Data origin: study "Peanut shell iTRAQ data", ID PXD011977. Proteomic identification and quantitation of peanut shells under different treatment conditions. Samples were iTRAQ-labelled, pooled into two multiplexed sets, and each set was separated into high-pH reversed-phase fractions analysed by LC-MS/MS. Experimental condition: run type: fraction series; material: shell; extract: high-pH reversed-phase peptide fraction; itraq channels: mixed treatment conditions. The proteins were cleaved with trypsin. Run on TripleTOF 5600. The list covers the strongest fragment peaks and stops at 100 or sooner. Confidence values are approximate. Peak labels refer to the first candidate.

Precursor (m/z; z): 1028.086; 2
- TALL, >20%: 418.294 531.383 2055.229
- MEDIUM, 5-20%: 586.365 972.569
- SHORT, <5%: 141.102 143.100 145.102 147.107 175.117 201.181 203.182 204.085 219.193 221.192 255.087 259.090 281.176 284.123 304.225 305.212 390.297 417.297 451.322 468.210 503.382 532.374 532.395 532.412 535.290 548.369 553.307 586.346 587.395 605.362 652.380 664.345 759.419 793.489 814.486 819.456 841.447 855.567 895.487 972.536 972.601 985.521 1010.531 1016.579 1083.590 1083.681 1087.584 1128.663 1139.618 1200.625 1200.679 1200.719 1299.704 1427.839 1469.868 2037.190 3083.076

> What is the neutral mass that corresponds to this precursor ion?
2054.157 Da. Working: subtract the proton mass 1.00728 from the m/z, then multiply by 2.

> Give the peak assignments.
parent at 2055.229 | b1 at 418.294 | b2 at 531.383 | y5 at 586.365 | cleaved tag at 305.212 | y9 at 972.536 | a1 at 390.297 | y1 at 175.117 | b11 at 1469.868 | a2 at 503.382 | y10 at 1087.584 | b5 at 855.567 | b7 at 1083.681 | y10-H2O++ at 535.290 | y7 at 814.486 | y15++ at 819.456 | y11 at 1200.679 | y12 at 1299.704

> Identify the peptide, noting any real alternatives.
[iTRAQ8plex]-LLPQVLDSALDAQVLR
Reliability: 0.99